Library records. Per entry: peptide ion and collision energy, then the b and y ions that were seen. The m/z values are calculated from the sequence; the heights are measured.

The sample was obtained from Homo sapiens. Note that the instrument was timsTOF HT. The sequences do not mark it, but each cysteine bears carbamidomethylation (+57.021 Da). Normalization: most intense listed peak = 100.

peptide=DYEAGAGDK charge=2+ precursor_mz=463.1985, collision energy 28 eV
    m=279.098 i=72 b2
    m=408.140 i=48 b3
    m=518.257 i=39 y6
    m=607.236 i=54 b6
    m=647.299 i=100 y7
    m=664.257 i=28 b7
    m=810.363 i=70 y8

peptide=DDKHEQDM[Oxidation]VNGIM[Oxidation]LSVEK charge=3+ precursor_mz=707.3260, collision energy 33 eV
    m=276.155 i=60 y2
    m=359.156 i=49 b3
    m=375.224 i=52 y3
    m=434.675 i=62 b7(2+)
    m=462.256 i=49 y4
    m=496.215 i=29 b4
    m=503.766 i=26 y9(2+)
    m=508.193 i=21 b8(2+)
    m=553.300 i=50 y10(2+)
    m=557.727 i=69 b9(2+)
    m=575.340 i=46 y5
    m=614.749 i=100 b10(2+)
    m=625.258 i=44 b5
    m=643.259 i=55 b11(2+)
    m=699.801 i=46 b12(2+)
    m=722.375 i=98 y6
    m=748.360 i=44 y13(2+)
    m=753.316 i=31 b6
    m=773.319 i=51 b13(2+)
    m=835.459 i=19 y7
    m=868.343 i=22 b7
    m=892.481 i=59 y8
    m=987.433 i=62 b17(2+)
    m=1006.524 i=28 y9
    m=1015.379 i=26 b8
    m=1105.592 i=37 y10
    m=1114.447 i=29 b9
    m=1285.511 i=16 b11

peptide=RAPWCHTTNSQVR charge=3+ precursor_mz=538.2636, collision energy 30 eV
    m=228.146 i=29 b2
    m=455.211 i=100 b7(2+)
    m=471.741 i=48 y8(2+)
    m=489.278 i=63 y4
    m=511.278 i=36 b4
    m=551.757 i=40 y9(2+)
    m=603.321 i=41 y5
    m=670.302 i=81 b11(2+)
    m=671.308 i=19 b5
    m=704.369 i=29 y6
    m=728.841 i=50 y12(2+)
    m=805.416 i=89 y7
    m=808.367 i=32 b6
    m=942.475 i=38 y8

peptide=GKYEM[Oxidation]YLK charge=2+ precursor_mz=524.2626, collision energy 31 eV
    m=349.187 i=64 b3
    m=423.260 i=71 y3
    m=570.296 i=100 y4
    m=625.265 i=75 b5
    m=699.338 i=68 y5
    m=788.328 i=43 b6
    m=862.401 i=77 y6

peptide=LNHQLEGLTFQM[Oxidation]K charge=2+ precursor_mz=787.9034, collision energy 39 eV
    m=294.148 i=27 y2
    m=365.193 i=59 b3
    m=422.207 i=29 y3
    m=493.252 i=27 b4
    m=569.275 i=46 y4
    m=606.336 i=100 b5
    m=670.323 i=40 y5
    m=735.378 i=46 b6
    m=783.407 i=34 y6
    m=792.400 i=35 b7
    m=840.428 i=60 y7
    m=905.484 i=30 b8
    m=969.471 i=88 y8
    m=1006.532 i=37 b9
    m=1082.555 i=57 y9
    m=1153.600 i=21 b10
    m=1210.614 i=40 y10
    m=1281.659 i=48 b11
    m=1428.694 i=17 b12

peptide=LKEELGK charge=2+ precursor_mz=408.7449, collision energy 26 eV
    m=204.134 i=7 y2
    m=242.186 i=3 b2
    m=317.218 i=30 y3
    m=371.229 i=6 b3
    m=446.261 i=24 y4
    m=500.271 i=17 b4
    m=575.304 i=100 y5
    m=613.356 i=5 b5
    m=670.377 i=2 b6
    m=703.398 i=68 y6

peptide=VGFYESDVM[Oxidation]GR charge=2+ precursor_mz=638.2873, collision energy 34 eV
    m=232.140 i=2 y2
    m=304.166 i=13 b3
    m=379.176 i=9 y3
    m=467.229 i=3 b4
    m=478.244 i=15 y4
    m=593.271 i=13 y5
    m=596.271 i=2 b5
    m=680.303 i=85 y6
    m=683.304 i=3 b6
    m=798.330 i=2 b7
    m=809.346 i=100 y7
    m=897.399 i=1 b8
    m=972.409 i=55 y8
    m=1044.434 i=1 b9
    m=1101.456 i=3 b10
    m=1119.478 i=6 y9
    m=1176.499 i=13 y10

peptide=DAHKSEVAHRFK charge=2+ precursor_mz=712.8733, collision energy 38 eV
    m=294.181 i=39 y2
    m=324.130 i=38 b3
    m=450.282 i=34 y3
    m=452.225 i=25 b4
    m=539.257 i=100 b5
    m=587.341 i=48 y4
    m=658.378 i=41 y5
    m=668.300 i=39 b6
    m=757.447 i=37 y6
    m=767.368 i=33 b7
    m=838.405 i=21 b8
    m=886.489 i=32 y7
    m=973.521 i=59 y8
    m=975.464 i=35 b9
    m=1101.616 i=16 y9

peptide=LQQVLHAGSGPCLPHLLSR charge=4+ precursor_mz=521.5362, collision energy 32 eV
    m=375.235 i=51 y3
    m=424.243 i=76 b8(2+)
    m=488.319 i=70 y4
    m=546.803 i=61 y9(2+)
    m=575.313 i=50 y10(2+)
    m=625.378 i=100 y5
    m=722.431 i=92 y6
    m=835.515 i=51 y7
    m=995.545 i=42 y8
    m=1092.598 i=33 y9